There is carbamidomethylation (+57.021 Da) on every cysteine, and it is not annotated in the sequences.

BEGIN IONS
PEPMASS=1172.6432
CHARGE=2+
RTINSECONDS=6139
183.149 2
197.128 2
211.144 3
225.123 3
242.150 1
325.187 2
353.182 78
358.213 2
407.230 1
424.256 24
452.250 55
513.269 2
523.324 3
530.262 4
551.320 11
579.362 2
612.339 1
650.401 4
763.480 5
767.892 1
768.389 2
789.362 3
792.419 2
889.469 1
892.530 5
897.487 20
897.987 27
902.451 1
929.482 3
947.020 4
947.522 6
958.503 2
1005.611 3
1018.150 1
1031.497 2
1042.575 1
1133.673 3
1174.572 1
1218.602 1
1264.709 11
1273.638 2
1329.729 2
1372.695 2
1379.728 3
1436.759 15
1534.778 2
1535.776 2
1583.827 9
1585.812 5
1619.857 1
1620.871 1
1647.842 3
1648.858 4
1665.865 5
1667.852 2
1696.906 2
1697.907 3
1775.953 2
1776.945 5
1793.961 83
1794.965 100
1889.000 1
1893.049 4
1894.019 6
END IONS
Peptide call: [-17.0265]-QLQVVPLFGDMQIELARYIK
ID confidence: 0.99
Mods: cyclisation to pyroglutamate on the N-terminus
Chemical formula: C109H174N26O29S
Theoretical neutral mass: 2343.2661 Da
Bonds covered: 15 of 19
Measured neutral mass: 2343.272 Da
Stretches of unproven order: Q1-L2, R17-K20
Labelled peaks:
579.362	y4
650.401	y5
763.480	y6
892.530	y7
1005.611	y8
1133.673	y9
1264.709	y10
1379.728	y11
1436.759	y12
1583.827	y13
792.419	y13^2
1696.906	y14
1793.961	y15
897.487	y15^2
1893.049	y16
947.020	y16^2
225.123	b2
353.182	b3
452.250	b4
551.320	b5
1775.953	y15-18
1776.945	y15-17
197.128	a2
325.187	a3
424.256	a4
523.324	a5
183.149	int. PL-28
211.144	int. PL
242.150	int. LQ
358.213	int. PLF
530.262	int. PLFGD
897.987	y15^2 13C
947.522	y16^2 13C
1697.907	y14 13C
1794.965	y15 13C

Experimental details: Species sampled: Homo sapiens. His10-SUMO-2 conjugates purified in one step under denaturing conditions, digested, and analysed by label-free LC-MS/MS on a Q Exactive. Recorded for this sample: strain: U2OS; treatment: hydroxyurea; time: 24 h; extract: His10-SUMO-2 conjugate purification (denaturing). Peptides were generated by digestion with trypsin. Spectra were acquired by HCD fragmentation.